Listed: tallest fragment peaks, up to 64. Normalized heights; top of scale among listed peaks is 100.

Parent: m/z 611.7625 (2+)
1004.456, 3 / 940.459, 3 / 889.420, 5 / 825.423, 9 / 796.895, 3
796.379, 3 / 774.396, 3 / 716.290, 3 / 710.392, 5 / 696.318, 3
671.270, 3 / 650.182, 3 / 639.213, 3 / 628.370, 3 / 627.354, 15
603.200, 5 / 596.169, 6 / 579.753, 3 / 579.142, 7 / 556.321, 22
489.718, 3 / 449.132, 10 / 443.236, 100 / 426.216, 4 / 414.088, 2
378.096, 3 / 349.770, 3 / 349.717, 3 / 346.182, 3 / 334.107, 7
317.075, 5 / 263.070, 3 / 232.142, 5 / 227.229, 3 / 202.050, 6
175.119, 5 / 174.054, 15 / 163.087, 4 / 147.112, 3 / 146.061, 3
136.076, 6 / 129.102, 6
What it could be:
* W[Dioxidation]DDM[Oxidation]ALPNGR (confidence 90%)
Modified residues: dioxidation on W1 and oxidation on M4
Mass error: +1.6 ppm
Explained intensity: 68%
Source protein: Vitellogenin (RvY_01318-1, A0A1D1UN12)
Protein's organism: Ramazzottius varieornatus
Observed mass: 1221.510 Da
Residues whose order the peaks leave open: none
Peak identities:
175.119  y1
232.142  y2
263.070  internal-DM[Oxidation]
334.107  b2
346.182  y3
378.096  internal-DDM[Oxidation]
426.216  y4-NH3
443.236  y4
449.132  b3
556.321  y5
596.169  b4
627.354  y6
710.392  y7-CH4SO
716.290  b6-CH4SO
774.396  y7
825.423  y8-CH4SO
889.420  y8
1004.456  y9

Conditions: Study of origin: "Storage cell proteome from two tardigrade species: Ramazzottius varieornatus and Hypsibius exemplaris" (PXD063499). Species listed for the study: Ramazzottius varieornatus and Hypsibius exemplaris. Recorded for this sample: material: storage cells; treatment: starved 48 h. Proteins were subjected to digestion with trypsin. Instrument: Orbitrap Exploris 480; fragmentation: HCD.